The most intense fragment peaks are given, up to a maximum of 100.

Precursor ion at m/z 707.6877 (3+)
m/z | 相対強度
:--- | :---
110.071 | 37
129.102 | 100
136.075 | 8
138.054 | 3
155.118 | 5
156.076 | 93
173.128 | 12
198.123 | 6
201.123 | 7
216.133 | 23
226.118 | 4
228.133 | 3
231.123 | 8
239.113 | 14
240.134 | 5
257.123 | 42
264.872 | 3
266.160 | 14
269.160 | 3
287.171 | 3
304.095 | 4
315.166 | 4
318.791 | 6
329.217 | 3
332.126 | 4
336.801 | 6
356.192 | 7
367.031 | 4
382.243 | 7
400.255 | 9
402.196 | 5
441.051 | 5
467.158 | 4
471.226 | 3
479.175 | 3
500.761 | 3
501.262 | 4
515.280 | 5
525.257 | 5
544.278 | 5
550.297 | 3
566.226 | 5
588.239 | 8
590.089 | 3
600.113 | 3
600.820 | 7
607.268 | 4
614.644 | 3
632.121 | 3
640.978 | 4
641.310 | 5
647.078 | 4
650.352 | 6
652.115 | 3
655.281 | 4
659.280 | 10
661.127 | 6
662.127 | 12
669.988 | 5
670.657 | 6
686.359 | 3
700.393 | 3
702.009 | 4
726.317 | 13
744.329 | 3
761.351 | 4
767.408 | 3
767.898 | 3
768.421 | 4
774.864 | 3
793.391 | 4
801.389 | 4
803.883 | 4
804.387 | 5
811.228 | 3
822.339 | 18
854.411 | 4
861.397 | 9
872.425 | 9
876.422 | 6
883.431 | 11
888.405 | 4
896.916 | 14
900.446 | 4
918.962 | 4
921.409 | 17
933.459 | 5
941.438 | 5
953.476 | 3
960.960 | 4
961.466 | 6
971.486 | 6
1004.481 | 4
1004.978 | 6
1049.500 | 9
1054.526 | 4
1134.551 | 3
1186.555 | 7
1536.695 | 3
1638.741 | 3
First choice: LSKADYEKHKVYACEVTH
Est. probability: 99%
Chemical formula: C94H145N25O29S; Bonds covered: 14 of 17; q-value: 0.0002; Observed mass: 2120.041 Da; Order not fixed by the main ion series: Y6-K8, C14-E15
Matched peaks:
110.071  imm. H
136.075  imm. Y
156.076  y1
173.128  a2
198.123  int. SK-H2O
201.123  b2
216.133  int. SK
239.113  y2-H2O
257.123  y2
266.160  int. KH
269.160  int. SKA-H2O
287.171  int. SKA
304.095  int. ACE
315.166  int. KAD
329.217  b3
332.126  int. CEV
356.192  y3
382.243  b4-H2O
400.255  b4
402.196  int. SKAD
467.158  int. YACE
479.175  int. ADYE
515.280  b5
525.257  y9++
588.239  y5
600.820  b10++
640.978  y16+++
641.310  y16+++ iso1
650.352  b11++
659.280  y6
669.988  y17+++
702.009  p-NH3+++
767.408  b13++
803.883  y13++
804.387  y13++ iso1
822.339  y7
861.397  y14++
883.431  b15++
888.405  y15-NH3++
896.916  y15++
921.409  y8
960.960  y16++
961.466  y16++ iso1
1004.481  y17++
1004.978  y17++ iso1
1049.500  y9
1054.526  b9-H2O
1186.555  y10

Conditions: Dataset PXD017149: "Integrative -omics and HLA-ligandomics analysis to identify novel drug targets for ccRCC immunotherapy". Sample species: Homo sapiens. Conditions of this sample: material: tumor tissue; clinical group: clear cell renal cell carcinoma; extract: HLA class II peptides (Tü39 and L243 immunoprecipitation). These peptides were analyzed without prior protease digestion. The mass spectrometer used was LTQ Orbitrap, with HCD as the fragmentation method.